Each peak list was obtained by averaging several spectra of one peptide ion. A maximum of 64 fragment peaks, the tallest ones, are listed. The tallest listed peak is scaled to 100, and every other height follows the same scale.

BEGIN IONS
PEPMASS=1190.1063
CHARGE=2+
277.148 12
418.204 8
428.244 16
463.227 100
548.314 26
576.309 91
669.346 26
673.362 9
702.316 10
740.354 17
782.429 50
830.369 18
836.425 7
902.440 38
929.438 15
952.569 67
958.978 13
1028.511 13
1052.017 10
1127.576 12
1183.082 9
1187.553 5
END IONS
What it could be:
1. YLWIPYTDTVVVVQC(+57.02)NPPSK (prob. 0.99)
PTMs: carbamidomethylation on C15; Chemical formula: C111H167N25O31S; Calculated mass: 2378.1981 Da; Matched intensity: 68%; Order taken from the database: Y1-L2, T7-V10, C15-N16, P17-K20
Peak assignments: y4 428.244 | y6 702.316 | y7 830.369 | y8 929.438 | y9 1028.511 | y10 1127.576 | y16^2 902.440 | y17^2 958.978 | y18^2 1052.017 | b2 277.148 | b3 463.227 | b4 576.309 | b5 673.362 | b6 836.425 | a4 548.314

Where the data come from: Species sampled: Zea mays. How were the ions fragmented? By CID.